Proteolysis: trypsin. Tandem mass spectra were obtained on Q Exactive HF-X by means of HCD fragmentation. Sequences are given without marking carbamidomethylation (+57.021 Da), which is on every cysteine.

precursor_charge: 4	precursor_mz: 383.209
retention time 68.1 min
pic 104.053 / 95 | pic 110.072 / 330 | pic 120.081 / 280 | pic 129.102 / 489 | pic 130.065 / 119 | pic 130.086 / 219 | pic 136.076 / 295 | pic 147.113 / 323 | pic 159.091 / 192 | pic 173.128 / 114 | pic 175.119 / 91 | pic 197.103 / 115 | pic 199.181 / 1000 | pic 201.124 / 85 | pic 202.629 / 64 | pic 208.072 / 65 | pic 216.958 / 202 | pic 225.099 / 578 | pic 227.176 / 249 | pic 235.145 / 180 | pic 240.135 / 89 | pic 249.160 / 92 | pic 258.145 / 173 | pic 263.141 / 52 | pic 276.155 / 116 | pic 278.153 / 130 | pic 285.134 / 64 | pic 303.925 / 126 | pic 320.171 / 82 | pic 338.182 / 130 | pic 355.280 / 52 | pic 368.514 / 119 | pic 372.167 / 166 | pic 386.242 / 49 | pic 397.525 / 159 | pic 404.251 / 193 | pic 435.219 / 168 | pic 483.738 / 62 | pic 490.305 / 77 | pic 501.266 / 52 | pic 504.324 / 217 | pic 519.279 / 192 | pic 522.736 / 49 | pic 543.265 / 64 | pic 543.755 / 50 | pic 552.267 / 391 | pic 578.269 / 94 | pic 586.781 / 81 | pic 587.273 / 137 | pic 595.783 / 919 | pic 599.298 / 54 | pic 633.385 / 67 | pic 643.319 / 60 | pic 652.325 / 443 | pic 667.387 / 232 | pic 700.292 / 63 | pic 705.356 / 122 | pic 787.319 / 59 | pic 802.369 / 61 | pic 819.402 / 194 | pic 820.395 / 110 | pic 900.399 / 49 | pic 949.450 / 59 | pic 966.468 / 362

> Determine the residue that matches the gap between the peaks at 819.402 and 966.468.
The spacing of 147.066 matches phenylalanine (F), whose residue mass is 147.068.

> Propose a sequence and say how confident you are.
{"ILLSHFNWDKEK": "near certain, 99%"}

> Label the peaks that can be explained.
{"199.181": "a2", "595.783": "y9++", "225.099": "int SH", "129.102": "y1-H2O", "652.325": "y10++", "552.267": "y8++", "966.468": "y7", "110.072": "Imm-H", "147.113": "y1", "120.081": "Imm-F", "227.176": "b2", "130.086": "y1-NH3", "819.402": "y6", "404.251": "y3", "159.091": "Imm-W", "519.279": "y4", "258.145": "y2-H2O", "435.219": "y10+++", "372.167": "int SHF", "397.525": "y9+++", "587.273": "y9-NH3++", "338.182": "int LSH", "705.356": "y5", "368.514": "y8+++", "276.155": "y2", "197.103": "int SH-CO", "173.128": "int LS-CO", "201.124": "int LS", "320.171": "int LSH-H2O", "586.781": "y9-H2O++", "285.134": "int HF", "543.265": "y8-H2O++", "202.629": "y3++", "483.738": "y7++", "802.369": "y6-NH3", "643.319": "y10-H2O++", "949.450": "y7-NH3", "501.266": "y4-H2O", "543.755": "y8-NH3++", "386.242": "y3-H2O"}

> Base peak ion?
The signal at m/z 199.181 is annotated a2: the first 2 residues (IL), charge 1+, minus CO.

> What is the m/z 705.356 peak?
The m/z 705.356 peak is y5, meaning the last 5 residues (WDKEK), charge 1+.

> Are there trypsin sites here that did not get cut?
Yes, 1; the enzyme did not cut after K10.

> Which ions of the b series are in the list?
b2.